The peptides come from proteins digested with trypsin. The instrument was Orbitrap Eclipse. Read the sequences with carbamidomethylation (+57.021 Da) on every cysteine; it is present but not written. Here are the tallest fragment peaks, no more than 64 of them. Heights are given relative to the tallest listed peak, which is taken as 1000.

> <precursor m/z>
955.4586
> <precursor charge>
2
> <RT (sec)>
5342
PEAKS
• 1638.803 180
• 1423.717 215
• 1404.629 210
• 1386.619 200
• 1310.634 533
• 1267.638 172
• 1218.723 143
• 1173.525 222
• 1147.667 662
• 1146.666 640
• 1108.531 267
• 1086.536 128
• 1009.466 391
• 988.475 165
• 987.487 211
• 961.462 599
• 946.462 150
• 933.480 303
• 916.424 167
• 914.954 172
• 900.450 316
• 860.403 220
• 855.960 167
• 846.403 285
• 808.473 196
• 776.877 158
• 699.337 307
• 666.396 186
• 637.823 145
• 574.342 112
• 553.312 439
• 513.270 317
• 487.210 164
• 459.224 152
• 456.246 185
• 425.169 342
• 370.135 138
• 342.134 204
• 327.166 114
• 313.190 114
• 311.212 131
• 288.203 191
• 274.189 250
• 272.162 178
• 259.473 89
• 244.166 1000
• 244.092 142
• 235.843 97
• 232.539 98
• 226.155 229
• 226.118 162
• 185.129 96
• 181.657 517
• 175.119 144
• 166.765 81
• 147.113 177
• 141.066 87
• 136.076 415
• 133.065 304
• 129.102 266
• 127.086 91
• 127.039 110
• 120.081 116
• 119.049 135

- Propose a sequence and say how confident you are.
  AGGSDVITTVYFGEGPPDK (very likely, 95%); alternatively AGGSDVITTVYFGEGPDPK (long shot, 5%)

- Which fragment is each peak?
  147.113 y1, 456.246 y4, 513.270 y5, 699.337 y7, 846.403 y8, 1009.466 y9, 1108.531 y10, 1310.634 y12, 1423.717 y13, 487.210 b6, 129.102 y1-H2O, 370.135 b5-H2O, 459.224 a6, 946.462 precursor-H2O²⁺, 244.092 internal GEG, 120.081 imm(F), 136.076 imm(Y)
Probable second peptide in the scan: AREQMSAAAAVDEDAEAPGAIAALPSPPR/3 at m/z 954.81, with 175.119 y1, 553.312 y5, 666.396 y6, 808.473 y8, 1086.536 b11, 1146.666 y12